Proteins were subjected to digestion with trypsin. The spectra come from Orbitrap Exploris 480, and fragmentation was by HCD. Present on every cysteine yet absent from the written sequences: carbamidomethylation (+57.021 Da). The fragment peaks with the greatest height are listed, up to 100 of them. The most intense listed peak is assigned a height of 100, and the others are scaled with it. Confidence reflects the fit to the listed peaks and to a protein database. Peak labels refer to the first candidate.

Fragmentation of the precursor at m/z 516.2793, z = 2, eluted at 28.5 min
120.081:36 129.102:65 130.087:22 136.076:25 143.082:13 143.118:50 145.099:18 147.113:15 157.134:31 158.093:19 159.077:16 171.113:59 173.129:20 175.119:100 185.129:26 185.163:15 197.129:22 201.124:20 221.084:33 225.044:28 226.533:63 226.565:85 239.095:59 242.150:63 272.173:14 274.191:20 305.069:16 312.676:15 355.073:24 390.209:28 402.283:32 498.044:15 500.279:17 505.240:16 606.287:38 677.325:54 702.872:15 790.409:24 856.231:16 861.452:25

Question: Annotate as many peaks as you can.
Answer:
y1 +R	175.119
y4 +ASG	390.209
y5 +D	505.240
y6 +T	606.287
y7 +A	677.325
y8 +L	790.409
y9 +A	861.452
b2 +GI	171.113
b3 +A	242.150
y1-17	158.093
a2	143.118

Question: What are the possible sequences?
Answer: GIALATDASGR [0.99]

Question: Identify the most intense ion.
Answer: mz=175.119; ion=y1; description=the last residue (R), charge 1+